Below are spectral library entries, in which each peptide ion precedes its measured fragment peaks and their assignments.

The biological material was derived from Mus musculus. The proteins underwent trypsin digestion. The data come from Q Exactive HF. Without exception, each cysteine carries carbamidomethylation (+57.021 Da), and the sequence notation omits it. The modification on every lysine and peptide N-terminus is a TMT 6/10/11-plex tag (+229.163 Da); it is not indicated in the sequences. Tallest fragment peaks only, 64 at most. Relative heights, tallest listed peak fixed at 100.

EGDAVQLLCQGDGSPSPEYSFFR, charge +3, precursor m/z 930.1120
(1445.64,5) y13
(1273.59,13) y11
(1216.61,5)
(1215.62,4) b9
(1129.53,36) y9
(1055.60,12) b8
(1032.48,7) y8
(945.45,19) y7
(942.51,40) b7
(914.52,9) a7
(848.40,5) y6
(829.43,100) b6
(828.48,6)
(818.46,4)
(801.43,13) a6
(719.35,22) y5
(718.40,8)
(715.39,13)
(701.37,64) b5
(673.37,16) a5
(602.30,83) b4
(587.33,7)
(574.30,5) a4
(556.29,13) y4
(531.26,58) b3
(500.30,7)
(469.26,6) y3
(461.14,5) CQGD internal
(459.19,4)
(447.31,4)
(415.22,6)
(411.19,5) PSPE internal
(390.17,10) PEY internal
(376.28,24)
(372.25,4)
(359.21,8) b1
(351.19,11)
(346.12,5) CQG internal
(331.22,4) a1
(322.19,7) y2
(305.16,6) y2-NH3
(301.11,4) QGD internal
(289.10,14) CQ internal
(284.09,4)
(283.10,5)
(274.12,5) LC internal
(272.07,4)
(230.17,47) cleaved tag
(228.13,4) VQ internal
(227.10,20) PE internal
(216.10,5)
(199.11,9) PE-CO internal
(185.09,12) SP internal
(181.06,4)
(178.06,12)
(175.12,23) y1
(167.08,6) SP-H2O internal
(158.09,5) y1-NH3
(157.10,11) SP-CO internal
(136.08,8) Y immonium
(133.04,19) C(cam) immonium
(120.08,21) F immonium
(110.07,12)
(101.07,21) Q immonium
Posterior probability: 99%

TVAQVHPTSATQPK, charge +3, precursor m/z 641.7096
(1063.52,2)
(1058.61,7) y8
(971.54,2)
(961.55,4) y7
(865.51,8) b6
(860.51,8) y6
(837.52,6) a6
(773.47,4) y5
(728.45,47) b5
(719.36,3)
(702.44,8) y4
(700.46,13) a5
(629.38,100) b4
(628.38,2)
(611.37,2) b4-H2O
(609.82,7)
(601.39,22) y3
(584.36,8) y3-NH3
(583.38,4) y3-H2O
(575.83,2) b9++
(566.81,3)
(518.35,12)
(501.32,34) b3
(475.25,2)
(473.33,94) y2
(472.33,2)
(455.32,2) y2-H2O
(440.21,4)
(433.26,6) b6++
(430.29,17) b2
(419.26,2)
(402.29,4) a2
(386.26,2)
(376.28,14) y1
(357.18,3) PTSA internal
(343.16,2)
(339.17,3)
(331.22,11) b1
(330.27,2)
(316.20,2)
(315.20,2)
(303.22,3) a1
(288.20,3)
(286.14,3) PTS internal
(268.13,7) PTS-H2O internal
(263.11,2)
(250.12,3)
(242.11,4)
(235.12,9) HP internal
(230.17,29) cleaved tag
(230.11,3) TQ internal
(212.10,2) TQ-H2O internal
(209.14,2)
(199.11,6) PT internal
(188.16,2)
(181.10,5) PT-H2O internal
(176.16,3)
(175.12,4)
(173.15,2)
(171.11,8) VA internal
(171.08,2)
(166.06,2)
(110.07,92) H immonium
(101.07,6) Q immonium
Posterior probability: 99%

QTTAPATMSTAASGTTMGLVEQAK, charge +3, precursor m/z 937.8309
(1361.70,5) b12
(1290.66,7) b11
(1219.62,5) b10
(1205.68,5) y9
(1201.61,4) b10-H2O
(1118.58,7) b9
(1104.63,9) y8
(1100.57,4) b9-H2O
(1031.54,13) b8
(1013.53,4) b8-H2O
(973.59,24) y7
(916.57,7) y6
(900.50,44) b7
(882.49,29) b7-H2O
(856.48,4)
(803.48,28) y5
(799.45,31) b6
(771.46,4) a6
(704.42,39) y4
(686.40,6) y4-H2O
(636.83,11)
(631.36,100) b4
(630.36,4)
(613.35,9) b4-H2O
(603.37,8) a4
(601.31,5)
(592.30,9)
(587.34,5)
(583.30,4)
(575.37,28) y3
(560.33,25) b3
(558.35,7) y3-NH3
(553.25,4)
(550.79,5)
(542.32,4) b3-H2O
(541.78,5)
(516.27,4)
(507.27,16)
(459.28,8) b2
(450.75,21)
(447.31,35) y2
(441.75,17)
(424.73,4)
(400.23,5)
(376.28,49) y1
(373.15,4)
(364.71,7)
(358.23,9) b1
(311.14,5)
(302.12,6)
(284.11,5)
(270.15,11) TAP internal
(252.13,17) TAP-H2O internal
(242.11,7)
(233.10,5) TM internal
(230.17,46) cleaved tag
(205.10,4) TM-CO internal
(185.09,8)
(175.12,6)
(173.09,4) TA internal
(171.08,5)
(169.10,4) AP internal
(110.07,5)
(104.05,25) M immonium
Posterior probability: 99%

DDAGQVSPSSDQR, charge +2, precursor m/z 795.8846
(1436.64,7)
(1435.64,6)
(1433.63,8)
(1432.63,4)
(1288.59,7) b11
(1246.57,7) y12
(1131.54,17) y11
(1060.50,6) y10
(902.44,13) b7
(884.43,8) b7-H2O
(875.42,5) y8
(874.45,4) a7
(815.41,21) b6
(787.43,7)
(786.88,3) prec-H2O++
(778.43,8)
(776.35,8) y7
(759.33,3) y7-NH3
(735.42,5)
(716.34,49) b5
(715.34,2)
(689.32,9) y6
(688.35,18) a5
(672.30,6) y6-NH3
(639.36,4)
(629.29,3)
(621.35,2)
(605.31,9)
(588.28,12) b4
(531.26,11) b3
(474.18,2)
(460.22,43) b2
(459.22,3)
(458.28,5)
(437.25,3)
(423.26,2)
(388.24,6)
(387.15,7) PSSD internal
(363.21,2)
(359.21,7)
(345.20,15) b1
(303.18,100) y2
(286.15,16) y2-NH3
(285.17,6) y2-H2O
(273.21,5)
(269.12,5)
(268.14,6)
(267.16,2)
(254.11,2)
(244.13,2)
(244.09,2) DQ internal
(230.17,18) cleaved tag
(226.12,3)
(188.16,3)
(186.15,2)
(185.09,4) SP internal
(175.12,26) y1
(158.09,6) y1-NH3
(157.11,3) y1-H2O
(157.10,3) SP-CO internal
(154.06,2)
(116.07,4)
(112.09,5) R-NH3 immonium
(101.07,3) Q immonium
Posterior probability: 99%

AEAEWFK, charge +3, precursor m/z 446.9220
(788.42,3)
(770.40,2)
(709.42,4) y3
(687.35,2)
(630.33,46) b4
(629.33,3)
(602.34,27) a4
(523.35,51) y2
(522.34,3)
(501.29,45) b3
(500.28,2)
(499.30,2)
(473.29,16) a3
(430.25,67) b2
(429.25,3)
(402.26,15) a2
(386.26,2)
(386.22,5)
(376.28,76) y1
(375.27,3)
(368.21,5)
(361.03,17)
(360.03,4)
(359.25,2) y1-NH3
(359.03,3)
(346.70,2) y3-NH3++
(344.99,2)
(331.25,3)
(314.20,4)
(301.21,17) b1
(296.19,2)
(289.13,4)
(273.21,9) a1
(270.12,1)
(248.18,2)
(244.11,2)
(234.13,2)
(230.17,35) cleaved tag
(229.17,1)
(229.08,2)
(225.04,2)
(211.14,3)
(188.16,2)
(187.09,9)
(186.15,2)
(183.15,3)
(176.16,2)
(175.12,2)
(173.15,2)
(170.06,16)
(169.08,4)
(169.05,2)
(167.06,5)
(160.08,2)
(159.09,100) W immonium
(153.07,2)
(149.05,2)
(149.02,6)
(142.07,2)
(132.08,16)
(120.08,59) F immonium
(117.06,2)
(103.05,4)
(102.06,11) E immonium
Posterior probability: 99%

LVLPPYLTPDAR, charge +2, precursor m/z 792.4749
(1429.82,4)
(1427.83,5)
(1426.80,3)
(1241.69,4) y11
(1142.62,4) y10
(1029.54,16) y9
(1012.51,4) y9-NH3
(932.48,6) y8
(799.45,4)
(784.39,6)
(671.43,6)
(586.34,3)
(572.31,6) PPYLT internal
(555.41,28) b3
(554.30,4)
(544.32,2)
(528.28,3)
(527.41,5) a3
(489.36,3)
(471.26,10) LPPY internal
(458.24,6) y4
(443.27,7)
(442.32,54) b2
(441.34,3)
(441.21,7) y4-NH3
(414.33,13) a2
(376.28,15)
(374.21,5) PYL internal
(358.18,7) PPY internal
(346.18,3)
(343.25,64) b1
(342.27,3)
(326.73,3)
(315.26,30) a1
(301.24,3)
(284.12,3) PDA internal
(261.12,6) PY internal
(248.18,3)
(246.16,70) y2
(233.13,5) PY-CO internal
(230.17,100) cleaved tag
(229.17,3)
(229.13,6) y2-NH3
(213.09,5) PD internal
(211.14,3) LP internal
(195.11,3) PP internal
(188.16,8)
(186.15,5)
(186.12,3)
(183.15,5) LP-CO internal
(176.16,5)
(175.16,2)
(175.12,22) y1
(173.15,5)
(159.09,3)
(158.09,7) y1-NH3
(136.08,10) Y immonium
(120.08,12)
(116.07,3)
(115.09,4)
(114.07,4)
(112.09,4) R-NH3 immonium
(110.07,9)
(101.07,3)
Posterior probability: 99%